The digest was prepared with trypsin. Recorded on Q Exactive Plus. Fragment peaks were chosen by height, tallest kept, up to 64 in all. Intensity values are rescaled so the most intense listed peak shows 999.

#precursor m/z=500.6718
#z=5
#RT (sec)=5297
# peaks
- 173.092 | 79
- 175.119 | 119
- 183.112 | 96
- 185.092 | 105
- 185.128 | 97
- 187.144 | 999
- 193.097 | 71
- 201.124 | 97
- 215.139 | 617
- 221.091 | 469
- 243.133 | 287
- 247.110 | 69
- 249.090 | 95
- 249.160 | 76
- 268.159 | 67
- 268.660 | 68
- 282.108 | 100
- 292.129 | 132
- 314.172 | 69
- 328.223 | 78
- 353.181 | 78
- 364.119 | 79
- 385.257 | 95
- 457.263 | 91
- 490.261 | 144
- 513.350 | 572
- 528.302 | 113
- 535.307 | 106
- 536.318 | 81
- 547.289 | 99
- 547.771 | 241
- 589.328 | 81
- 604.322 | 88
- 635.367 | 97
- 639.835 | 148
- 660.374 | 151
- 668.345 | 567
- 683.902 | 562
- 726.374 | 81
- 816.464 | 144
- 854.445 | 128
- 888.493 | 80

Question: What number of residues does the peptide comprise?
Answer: It has 21 residues.

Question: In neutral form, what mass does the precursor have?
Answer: 2498.323 Da, from (m/z − 1.00728) × 5.

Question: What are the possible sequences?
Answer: TLIEALDTM(+15.99)EPPKRPYDKPLR [firm, 99%]

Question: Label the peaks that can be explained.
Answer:
175.119 → y1
185.128 → int(AL)
187.144 → a2
215.139 → b2
243.133 → int(IE)
249.090 → int(TM(+15.99))
314.172 → int(IEA)
328.223 → b3
364.119 → int(DTM(+15.99))
385.257 → y3
457.263 → b4
513.350 → y4
528.302 → b5
683.902 → y11 2+
888.493 → y7

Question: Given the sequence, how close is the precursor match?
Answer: The mass error is +0.9 ppm, as the calculated m/z is 500.6713.

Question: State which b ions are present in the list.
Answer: b2, b3, b4 and b5.

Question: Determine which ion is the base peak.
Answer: Identity of m/z 187.144: a2 - the first 2 residues (TL), charge 1+, minus CO.